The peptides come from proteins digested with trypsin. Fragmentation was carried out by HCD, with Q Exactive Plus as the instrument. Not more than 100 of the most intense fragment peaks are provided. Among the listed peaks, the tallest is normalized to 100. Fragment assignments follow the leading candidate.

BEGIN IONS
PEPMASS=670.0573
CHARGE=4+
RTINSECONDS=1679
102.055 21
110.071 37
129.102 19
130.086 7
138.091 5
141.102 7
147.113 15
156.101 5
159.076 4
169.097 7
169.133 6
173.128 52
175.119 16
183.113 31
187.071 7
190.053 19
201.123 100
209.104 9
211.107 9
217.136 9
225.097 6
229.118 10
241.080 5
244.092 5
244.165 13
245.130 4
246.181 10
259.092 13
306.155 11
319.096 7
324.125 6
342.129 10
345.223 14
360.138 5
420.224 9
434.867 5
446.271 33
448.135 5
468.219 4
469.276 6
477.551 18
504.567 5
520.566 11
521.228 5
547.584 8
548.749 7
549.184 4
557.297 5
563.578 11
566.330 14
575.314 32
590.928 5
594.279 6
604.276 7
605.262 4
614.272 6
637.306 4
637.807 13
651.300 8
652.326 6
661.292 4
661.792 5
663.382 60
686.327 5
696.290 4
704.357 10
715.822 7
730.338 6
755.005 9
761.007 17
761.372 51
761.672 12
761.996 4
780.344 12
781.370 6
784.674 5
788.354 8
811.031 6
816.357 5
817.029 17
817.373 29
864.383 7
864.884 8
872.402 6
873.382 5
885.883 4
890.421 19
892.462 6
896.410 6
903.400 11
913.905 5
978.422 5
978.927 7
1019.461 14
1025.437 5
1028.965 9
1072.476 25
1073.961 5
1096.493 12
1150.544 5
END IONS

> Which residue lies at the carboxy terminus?
R (arginine).

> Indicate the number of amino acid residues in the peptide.
Length: 24 residues.

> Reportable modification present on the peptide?
Negative.

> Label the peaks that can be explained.
102.055 -> a1; 110.071 -> immonium H; 141.102 -> PA-CO internal; 159.076 -> TG internal; 169.097 -> PA internal; 175.119 -> y1; 187.071 -> EG internal; 201.123 -> a2; 209.104 -> AH internal; 211.107 -> b2-H2O; 225.097 -> HS internal; 229.118 -> b2; 241.080 -> EE-H2O internal; 244.092 -> NE internal; 259.092 -> EE internal; 306.155 -> PAH internal; 342.129 -> EET-H2O internal; 345.223 -> y3; 360.138 -> EET internal; 446.271 -> y4; 557.297 -> y5-H2O; 575.314 -> y5; 704.357 -> y6; 761.007 -> y20^3; 761.372 -> y7; 784.674 -> y21^3; 817.029 -> y22^3; 864.383 -> y15^2; 864.884 -> y15^2 iso1; 872.402 -> y8-H2O; 873.382 -> y8-NH3; 885.883 -> b16-NH3^2; 890.421 -> y8; 913.905 -> y16^2; 978.927 -> b18-NH3^2; 1019.461 -> y9; 1028.965 -> y18^2; 1072.476 -> y19^2

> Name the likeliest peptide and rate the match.
EVPAHSTEVGRDHNEEEGEETGLR (confident)

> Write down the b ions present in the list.
b2.

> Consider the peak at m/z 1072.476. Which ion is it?
The peak at m/z 1072.476 comes from y19^2, that is, the last 19 residues (STEVGRDHNEEEGEETGLR), charge 2+.

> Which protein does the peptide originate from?
Leucine-rich repeat flightless-interacting protein 1 (LRRFIP1, Q32MZ4), residues 486 to 509.